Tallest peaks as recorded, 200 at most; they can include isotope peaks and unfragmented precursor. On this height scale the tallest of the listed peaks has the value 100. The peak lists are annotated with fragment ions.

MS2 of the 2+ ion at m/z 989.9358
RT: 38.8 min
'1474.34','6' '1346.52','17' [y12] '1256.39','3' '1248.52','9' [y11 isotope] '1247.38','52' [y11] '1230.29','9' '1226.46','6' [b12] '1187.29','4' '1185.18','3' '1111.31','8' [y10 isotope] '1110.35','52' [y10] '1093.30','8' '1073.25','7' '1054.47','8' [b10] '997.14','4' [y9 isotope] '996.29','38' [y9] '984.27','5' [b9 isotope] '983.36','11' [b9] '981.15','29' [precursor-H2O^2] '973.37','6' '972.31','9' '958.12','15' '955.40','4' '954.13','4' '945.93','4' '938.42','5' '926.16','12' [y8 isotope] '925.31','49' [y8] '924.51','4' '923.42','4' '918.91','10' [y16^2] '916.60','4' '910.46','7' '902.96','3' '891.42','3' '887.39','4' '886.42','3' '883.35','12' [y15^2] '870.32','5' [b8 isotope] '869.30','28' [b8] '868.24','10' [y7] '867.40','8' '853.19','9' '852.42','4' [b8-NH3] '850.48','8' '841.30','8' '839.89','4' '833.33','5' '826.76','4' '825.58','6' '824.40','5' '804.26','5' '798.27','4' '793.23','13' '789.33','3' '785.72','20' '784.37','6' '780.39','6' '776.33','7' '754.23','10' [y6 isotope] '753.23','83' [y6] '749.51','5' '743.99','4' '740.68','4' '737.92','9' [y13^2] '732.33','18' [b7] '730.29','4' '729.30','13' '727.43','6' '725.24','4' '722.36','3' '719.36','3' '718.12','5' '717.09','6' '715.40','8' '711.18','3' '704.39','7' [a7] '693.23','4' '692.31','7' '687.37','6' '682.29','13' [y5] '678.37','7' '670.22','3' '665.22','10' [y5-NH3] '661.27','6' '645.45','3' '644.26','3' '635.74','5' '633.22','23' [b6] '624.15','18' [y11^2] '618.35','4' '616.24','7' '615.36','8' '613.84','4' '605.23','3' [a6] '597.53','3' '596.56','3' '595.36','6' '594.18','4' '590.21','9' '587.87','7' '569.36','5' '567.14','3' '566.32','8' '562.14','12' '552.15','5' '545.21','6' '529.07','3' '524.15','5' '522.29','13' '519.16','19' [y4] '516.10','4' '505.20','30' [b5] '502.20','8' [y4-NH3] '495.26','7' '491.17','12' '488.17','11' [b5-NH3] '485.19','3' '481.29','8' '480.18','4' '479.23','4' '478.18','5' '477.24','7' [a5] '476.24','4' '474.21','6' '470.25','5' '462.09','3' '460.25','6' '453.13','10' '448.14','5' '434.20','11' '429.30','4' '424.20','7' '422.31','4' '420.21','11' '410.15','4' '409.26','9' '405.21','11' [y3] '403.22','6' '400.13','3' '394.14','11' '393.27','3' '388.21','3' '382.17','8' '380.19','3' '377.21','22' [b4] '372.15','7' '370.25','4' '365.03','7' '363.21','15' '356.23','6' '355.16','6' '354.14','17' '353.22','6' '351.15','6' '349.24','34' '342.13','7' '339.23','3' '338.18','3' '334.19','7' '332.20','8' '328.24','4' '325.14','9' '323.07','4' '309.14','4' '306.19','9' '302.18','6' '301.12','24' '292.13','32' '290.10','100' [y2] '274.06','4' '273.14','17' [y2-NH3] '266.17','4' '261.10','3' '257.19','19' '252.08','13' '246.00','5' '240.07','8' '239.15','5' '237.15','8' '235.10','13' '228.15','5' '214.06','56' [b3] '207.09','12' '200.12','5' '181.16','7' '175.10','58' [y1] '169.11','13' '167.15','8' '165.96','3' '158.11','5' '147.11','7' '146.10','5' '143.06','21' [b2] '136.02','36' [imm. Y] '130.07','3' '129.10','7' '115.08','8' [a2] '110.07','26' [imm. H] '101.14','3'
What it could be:
1. AAAYQQVHNAGDAYNDDR | 99%
Modifications: none
Elemental formula: C82H119N27O31
Calculated monoisotopic mass: 1977.8565 Da
Intensity explained: 49%
Backbone bonds with an ion: 16 of 17
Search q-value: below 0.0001
From protein: Uncharacterized protein (SPN3US_0078, G5DEH1)
Protein's organism: Salmonella phage
Measured neutral mass: 1977.857 Da
Residues whose order the peaks leave open: none

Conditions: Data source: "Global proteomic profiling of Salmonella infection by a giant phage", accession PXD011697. organism=Salmonella phage SPN3US. The sample: material: cells; medium: M9CA medium with glucose. enzyme=trypsin. The instrument was Orbitrap Fusion Lumos. Fragment tolerance: 0.5 m/z.